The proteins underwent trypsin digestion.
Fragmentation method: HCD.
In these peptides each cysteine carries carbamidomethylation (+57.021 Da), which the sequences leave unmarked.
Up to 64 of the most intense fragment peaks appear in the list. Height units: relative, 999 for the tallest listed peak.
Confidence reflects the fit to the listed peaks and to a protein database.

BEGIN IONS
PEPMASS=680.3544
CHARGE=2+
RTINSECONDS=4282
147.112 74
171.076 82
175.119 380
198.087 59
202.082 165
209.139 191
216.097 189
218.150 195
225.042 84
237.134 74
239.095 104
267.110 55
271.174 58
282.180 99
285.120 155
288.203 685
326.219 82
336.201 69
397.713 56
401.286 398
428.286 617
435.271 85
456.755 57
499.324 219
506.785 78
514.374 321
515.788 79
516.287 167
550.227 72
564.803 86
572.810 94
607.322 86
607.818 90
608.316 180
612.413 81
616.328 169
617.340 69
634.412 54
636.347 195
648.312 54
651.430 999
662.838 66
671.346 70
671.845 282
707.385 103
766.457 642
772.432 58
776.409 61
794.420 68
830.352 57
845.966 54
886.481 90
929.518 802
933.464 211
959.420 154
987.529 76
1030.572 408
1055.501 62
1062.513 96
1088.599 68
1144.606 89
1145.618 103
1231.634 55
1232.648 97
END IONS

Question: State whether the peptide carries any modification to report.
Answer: No modification to report.

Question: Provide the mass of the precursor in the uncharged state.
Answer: 1358.694 Da, i.e. (m/z − 1.00728) × 2.

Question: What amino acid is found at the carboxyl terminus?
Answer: Arginine (R).

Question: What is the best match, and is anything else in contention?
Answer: GASNTYDHLIIR
Est. probability: 0.99

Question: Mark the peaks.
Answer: 175.119 is y1, 198.087 is b3-18, 202.082 is internal-SN, 216.097 is b3, 271.174 is y2-17, 288.203 is y2, 401.286 is y3, 456.755 is y7-17(2+), 506.785 is y8-18(2+), 514.374 is y4, 515.788 is y8(2+), 572.810 is y9(2+), 607.322 is y10-18(2+), 607.818 is y10-17(2+), 616.328 is y10(2+), 634.412 is y5-17, 651.430 is y5, 671.346 is p-18(2+), 671.845 is p-17(2+), 766.457 is y6, 929.518 is y7, 959.420 is b9, 1030.572 is y8, 1144.606 is y9, 1145.618 is y9 isotope, 1231.634 is y10

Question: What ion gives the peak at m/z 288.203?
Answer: Ion: y2. m/z: 288.203. Corresponds to the last 2 residues (IR), charge 1+.